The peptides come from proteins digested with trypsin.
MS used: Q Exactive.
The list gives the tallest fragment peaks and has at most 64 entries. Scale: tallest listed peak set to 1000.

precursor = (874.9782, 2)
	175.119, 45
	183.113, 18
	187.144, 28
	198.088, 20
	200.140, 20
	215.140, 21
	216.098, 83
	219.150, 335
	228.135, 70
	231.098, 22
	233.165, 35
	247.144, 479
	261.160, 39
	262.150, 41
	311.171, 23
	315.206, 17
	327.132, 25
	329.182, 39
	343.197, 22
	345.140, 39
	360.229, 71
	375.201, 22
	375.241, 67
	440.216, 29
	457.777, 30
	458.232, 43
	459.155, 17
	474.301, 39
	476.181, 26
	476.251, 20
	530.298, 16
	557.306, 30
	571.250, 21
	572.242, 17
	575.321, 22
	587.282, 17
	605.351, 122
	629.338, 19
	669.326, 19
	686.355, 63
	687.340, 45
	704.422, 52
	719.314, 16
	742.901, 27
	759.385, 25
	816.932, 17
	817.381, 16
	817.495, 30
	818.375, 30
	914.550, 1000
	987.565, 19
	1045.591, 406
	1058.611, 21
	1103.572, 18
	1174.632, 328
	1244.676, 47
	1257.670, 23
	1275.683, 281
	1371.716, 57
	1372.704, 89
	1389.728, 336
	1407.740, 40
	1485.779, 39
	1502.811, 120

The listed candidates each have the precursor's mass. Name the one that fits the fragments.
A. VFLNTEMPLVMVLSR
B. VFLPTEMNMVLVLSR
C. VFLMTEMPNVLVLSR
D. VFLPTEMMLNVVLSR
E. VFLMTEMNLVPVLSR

(A)
Number of matched b and y ions: 16 for A, 10 for B, 9 for C, 9 for D and 9 for E.

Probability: 0.99
Identified fragments: 175.119 -> y1 | 198.088 -> int. NT-H2O | 200.140 -> int. LN-CO | 216.098 -> int. NT | 219.150 -> a2 | 228.135 -> int. LN | 231.098 -> int. TE | 233.165 -> int. FL-CO | 247.144 -> b2 | 261.160 -> int. FL | 262.150 -> y2 | 311.171 -> int. LNT-H2O | 327.132 -> int. NTE-H2O | 329.182 -> int. LNT | 345.140 -> int. NTE | 360.229 -> b3 | 375.201 -> int. FLN | 375.241 -> y3 | 457.777 -> y8 2+ | 458.232 -> int. LNTE | 474.301 -> y4 | 476.181 -> int. NTEM | 476.251 -> int. FLNT | 557.306 -> b5-H2O | 575.321 -> b5 | 605.351 -> y5 | 629.338 -> y11-H2O 2+ | 686.355 -> b6-H2O | 687.340 -> b6-NH3 | 704.422 -> y6 | 742.901 -> y13-H2O 2+ | 816.932 -> y14-NH3 2+ | 817.381 -> b7-H2O | 817.495 -> y7 | 818.375 -> b7-NH3 | 914.550 -> y8 | 1045.591 -> y9 | 1174.632 -> y10 | 1371.716 -> y12-H2O | 1372.704 -> y12-NH3 | 1389.728 -> y12 | 1485.779 -> y13-NH3 | 1502.811 -> y13